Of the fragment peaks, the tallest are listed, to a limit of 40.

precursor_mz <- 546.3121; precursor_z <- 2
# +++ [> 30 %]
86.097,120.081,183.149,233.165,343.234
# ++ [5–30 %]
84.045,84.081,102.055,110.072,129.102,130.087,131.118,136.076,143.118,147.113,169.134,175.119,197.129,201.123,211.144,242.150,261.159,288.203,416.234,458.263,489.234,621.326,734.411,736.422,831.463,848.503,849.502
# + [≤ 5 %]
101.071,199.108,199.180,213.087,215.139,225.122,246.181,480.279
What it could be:
* LFPLYDPVK (0.99)
Mods: none; Chemical formula: C55H82N10O13; Calculated mass: 1090.6063 Da; Mass error: +3.1 ppm; Explained intensity: 78%; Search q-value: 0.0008; Source protein: Pyr_redox_2 domain-containing protein (wah-1, Q9U229); Residues: 683-691; Precursor neutral mass: 1090.610 Da; Stretches of unproven order: L1-F2
Marked peaks: 84.081 [immonium K-NH3], 86.097 [immonium L/I], 120.081 [immonium F], 129.102 [y1-H2O], 130.087 [y1-NH3], 136.076 [immonium Y], 147.113 [y1], 169.134 [int PV-CO], 183.149 [int PL-CO], 197.129 [int PV], 211.144 [int PL], 213.087 [int DP], 233.165 [a2], 246.181 [y2], 261.159 [b2], 343.234 [y3], 416.234 [y7^2], 458.263 [y4], 489.234 [int PLYD], 621.326 [y5], 734.411 [y6], 831.463 [y7]

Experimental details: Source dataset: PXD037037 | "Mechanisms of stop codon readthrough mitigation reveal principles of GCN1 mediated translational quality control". Species in the dataset: Caenorhabditis elegans and Homo sapiens. Proteins were proteolysed with trypsin. Tandem mass spectra were obtained on Q Exactive HF by means of HCD fragmentation.